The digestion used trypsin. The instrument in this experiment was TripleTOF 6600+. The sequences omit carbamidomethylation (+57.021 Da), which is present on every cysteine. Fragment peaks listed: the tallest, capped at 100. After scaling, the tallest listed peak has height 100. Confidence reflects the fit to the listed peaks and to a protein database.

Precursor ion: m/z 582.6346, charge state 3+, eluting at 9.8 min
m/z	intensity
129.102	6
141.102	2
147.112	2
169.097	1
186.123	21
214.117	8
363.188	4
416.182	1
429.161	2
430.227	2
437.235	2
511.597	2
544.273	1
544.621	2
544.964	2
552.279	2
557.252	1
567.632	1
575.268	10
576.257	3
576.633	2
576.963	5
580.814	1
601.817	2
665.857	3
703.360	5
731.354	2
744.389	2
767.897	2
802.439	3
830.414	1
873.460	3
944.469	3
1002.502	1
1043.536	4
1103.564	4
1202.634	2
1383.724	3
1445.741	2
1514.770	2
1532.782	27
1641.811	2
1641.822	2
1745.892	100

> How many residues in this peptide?
A total of 16 residues.

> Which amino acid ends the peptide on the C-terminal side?
K, that is, lysine.

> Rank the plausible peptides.
NVSDKVTEAVKPDSEK
Confidence: 0.99
Other possibilities: nothing close

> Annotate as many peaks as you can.
129.102: y1-H2O, 147.112: y1, 186.123: a2, 214.117: b2, 363.188: y3, 416.182: b4, 429.161: internal-PDSE, 430.227: internal-VSDK, 437.235: y8^2, 511.597: y14^3, 544.273: b5, 544.621: y15^3, 552.279: y10^2, 557.252: y5-H2O, 575.268: y5, 576.633: prec-H2O^3, 576.963: prec-NH3^3, 601.817: y11^2, 665.857: y12^2, 703.360: y6, 744.389: b7, 802.439: y7, 873.460: y8, 944.469: b9, 1002.502: y9, 1043.536: b10, 1103.564: y10, 1202.634: y11, 1383.724: b13, 1445.741: y13, 1514.770: y14-H2O, 1532.782: y14, 1745.892: prec